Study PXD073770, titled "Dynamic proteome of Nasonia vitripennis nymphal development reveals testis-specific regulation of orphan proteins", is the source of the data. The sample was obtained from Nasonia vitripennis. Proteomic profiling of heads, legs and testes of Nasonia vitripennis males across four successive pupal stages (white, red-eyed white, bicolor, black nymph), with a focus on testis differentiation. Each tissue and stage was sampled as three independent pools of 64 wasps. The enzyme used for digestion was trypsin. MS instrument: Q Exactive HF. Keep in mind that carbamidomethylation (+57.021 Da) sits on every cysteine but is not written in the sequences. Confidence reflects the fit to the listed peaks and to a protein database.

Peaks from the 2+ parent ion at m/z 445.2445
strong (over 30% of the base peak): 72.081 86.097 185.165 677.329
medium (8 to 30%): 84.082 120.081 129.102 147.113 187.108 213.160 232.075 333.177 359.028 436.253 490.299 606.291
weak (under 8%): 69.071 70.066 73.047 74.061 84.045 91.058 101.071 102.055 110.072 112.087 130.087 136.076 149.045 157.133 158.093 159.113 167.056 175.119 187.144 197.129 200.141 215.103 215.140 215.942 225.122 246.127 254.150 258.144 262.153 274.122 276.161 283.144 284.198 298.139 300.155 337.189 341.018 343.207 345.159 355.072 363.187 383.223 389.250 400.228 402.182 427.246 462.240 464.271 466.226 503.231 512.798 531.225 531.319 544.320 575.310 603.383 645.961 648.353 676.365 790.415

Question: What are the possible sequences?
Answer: VIACIGEK [firm]

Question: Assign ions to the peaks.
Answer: {"185.165": "a2", "86.097": "L/I immonium", "72.081": "V immonium", "677.329": "y6", "213.160": "b2", "333.177": "y3", "129.102": "y1-H2O", "147.113": "y1", "232.075": "internal-AC", "84.082": "K-NH3 immonium", "606.291": "y5", "790.415": "y7", "345.159": "internal-IAC", "130.087": "y1-NH3", "102.055": "E immonium", "402.182": "internal-ACIG", "84.045": "E-H2O immonium", "300.155": "internal-IGE", "258.144": "y2-H2O", "274.122": "internal-CI", "284.198": "b3", "246.127": "internal-CI-CO"}

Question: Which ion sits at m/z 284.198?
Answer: m/z: 284.198 | Ion: b3 | Description: the first 3 residues (VIA), charge 1+